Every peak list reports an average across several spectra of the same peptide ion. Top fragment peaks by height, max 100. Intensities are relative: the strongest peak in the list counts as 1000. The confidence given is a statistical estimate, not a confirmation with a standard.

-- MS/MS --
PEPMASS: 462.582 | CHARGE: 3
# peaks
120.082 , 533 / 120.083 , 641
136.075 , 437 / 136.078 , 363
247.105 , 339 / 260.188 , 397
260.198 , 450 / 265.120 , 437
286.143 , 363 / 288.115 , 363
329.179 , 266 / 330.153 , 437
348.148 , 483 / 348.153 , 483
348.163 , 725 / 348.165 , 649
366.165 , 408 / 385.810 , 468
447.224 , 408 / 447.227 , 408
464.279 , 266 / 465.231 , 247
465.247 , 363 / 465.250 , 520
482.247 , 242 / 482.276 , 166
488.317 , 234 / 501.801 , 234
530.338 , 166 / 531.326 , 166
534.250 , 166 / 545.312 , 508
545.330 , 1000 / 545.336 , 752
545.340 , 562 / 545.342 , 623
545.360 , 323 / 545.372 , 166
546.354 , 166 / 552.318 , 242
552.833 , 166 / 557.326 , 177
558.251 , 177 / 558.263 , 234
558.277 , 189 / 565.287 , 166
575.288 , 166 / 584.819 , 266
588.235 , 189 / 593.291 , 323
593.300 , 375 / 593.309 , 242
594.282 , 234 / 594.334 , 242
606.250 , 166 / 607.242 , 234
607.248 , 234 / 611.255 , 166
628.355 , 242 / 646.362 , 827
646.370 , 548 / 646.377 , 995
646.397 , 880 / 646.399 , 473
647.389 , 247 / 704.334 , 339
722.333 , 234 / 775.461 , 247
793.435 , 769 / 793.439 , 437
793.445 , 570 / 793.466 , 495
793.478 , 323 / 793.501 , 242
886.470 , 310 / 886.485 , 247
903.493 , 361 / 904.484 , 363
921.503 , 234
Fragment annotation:
120.082	immonium F
136.075	immonium Y
247.105	b2-18
260.198	y2
265.120	b2
286.143	int GEV
288.115	int TGE
329.179	int TVQ
348.153	b3-18
366.165	b3
447.224	b4-18
465.231	b4
545.330	y5
575.288	b5-18
593.291	b5
646.377	y6
647.389	y6 isotope
793.445	y7
903.493	y8-18
904.484	y8-17
921.503	y8
Candidates, best first:
#1 YTTVQFTGEVLK, probability 99%
Modifications: none
Formula: C64H100N14O20

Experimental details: Species: Zea mays. Ion dissociation was performed by CID.